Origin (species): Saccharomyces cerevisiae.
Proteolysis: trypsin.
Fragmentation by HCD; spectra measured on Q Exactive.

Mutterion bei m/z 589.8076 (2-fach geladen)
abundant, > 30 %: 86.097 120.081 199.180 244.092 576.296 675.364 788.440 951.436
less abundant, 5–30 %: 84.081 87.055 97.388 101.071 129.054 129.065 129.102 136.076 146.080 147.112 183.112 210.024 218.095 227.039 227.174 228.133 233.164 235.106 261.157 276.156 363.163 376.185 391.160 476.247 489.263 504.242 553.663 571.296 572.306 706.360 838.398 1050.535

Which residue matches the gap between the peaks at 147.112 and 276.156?
The gap is 129.044, which matches glutamate (E), residue mass 129.043.

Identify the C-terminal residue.
K = lysine.

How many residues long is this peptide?
Residues: 12.

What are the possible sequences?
{"GADFLVSGGVEK": "99%"}

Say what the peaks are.
K-NH3 immonium at 84.08 | L/I immonium at 86.10 | a2 at 101.07 | F immonium at 120.08 | b2 at 129.07 | y1-H2O at 129.10 | y1 at 147.11 | internal-FL-CO at 233.16 | b3 at 244.09 | internal-FL at 261.16 | y2 at 276.16 | a4 at 363.16 | internal-DFL at 376.19 | b4 at 391.16 | a5 at 476.25 | y5 at 489.26 | b5 at 504.24 | y6 at 576.30 | y7 at 675.36 | y8 at 788.44 | y10 at 1050.54

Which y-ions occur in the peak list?
y1, y2, y5, y6, y7, y8 and y10.

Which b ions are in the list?
b2, b3, b4 and b5.

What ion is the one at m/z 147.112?
Ion y1 is the peak at m/z 147.112: the last residue (K), charge 1+.

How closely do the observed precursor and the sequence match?
Calculated m/z: 589.8062; error: +2.3 ppm.